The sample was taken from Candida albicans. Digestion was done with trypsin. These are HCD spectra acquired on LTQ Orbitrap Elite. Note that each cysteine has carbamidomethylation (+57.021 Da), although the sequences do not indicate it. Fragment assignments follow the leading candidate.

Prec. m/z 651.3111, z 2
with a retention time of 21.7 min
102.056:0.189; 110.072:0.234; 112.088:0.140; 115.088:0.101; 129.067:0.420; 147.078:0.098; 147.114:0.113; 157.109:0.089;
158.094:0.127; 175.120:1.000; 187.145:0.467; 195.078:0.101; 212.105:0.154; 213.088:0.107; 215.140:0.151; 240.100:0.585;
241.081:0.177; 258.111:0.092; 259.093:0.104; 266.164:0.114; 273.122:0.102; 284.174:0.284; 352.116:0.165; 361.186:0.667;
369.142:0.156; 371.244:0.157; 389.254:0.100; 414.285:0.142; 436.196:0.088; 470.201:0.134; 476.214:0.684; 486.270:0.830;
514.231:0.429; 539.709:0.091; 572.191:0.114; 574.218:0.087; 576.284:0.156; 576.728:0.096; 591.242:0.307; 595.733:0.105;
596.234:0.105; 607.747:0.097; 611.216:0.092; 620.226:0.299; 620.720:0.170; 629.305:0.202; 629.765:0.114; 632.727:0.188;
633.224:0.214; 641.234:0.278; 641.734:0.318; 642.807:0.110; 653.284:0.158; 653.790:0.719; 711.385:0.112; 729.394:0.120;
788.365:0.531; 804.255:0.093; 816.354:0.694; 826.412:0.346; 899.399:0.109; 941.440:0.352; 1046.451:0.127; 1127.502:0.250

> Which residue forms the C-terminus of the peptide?
Arginine (R)

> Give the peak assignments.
{"y1": 175.120, "y3": 361.186, "y4": 476.214, "y5": 591.242, "y7": 816.354, "b2": 215.140, "b3": 371.244, "b4": 486.270, "b6": 711.385, "b7": 826.412, "b8": 941.440, "b10": 1127.502, "y1-H2O": 157.109, "y1-NH3": 158.094, "y2-NH3": 273.122, "y5-NH3": 574.218, "a2": 187.145, "internal-DP": 213.088, "Imm-R-NH3": 112.088}

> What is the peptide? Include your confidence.
TLRDPQN[Deamidated]DADR
ID confidence: confident

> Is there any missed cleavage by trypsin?
The missed-cleavage count is 1, with no cut after R3.

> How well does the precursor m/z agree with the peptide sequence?
Calc. m/z 651.3077, error +5.3 ppm.

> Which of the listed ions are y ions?
y1, y3, y4, y5 and y7.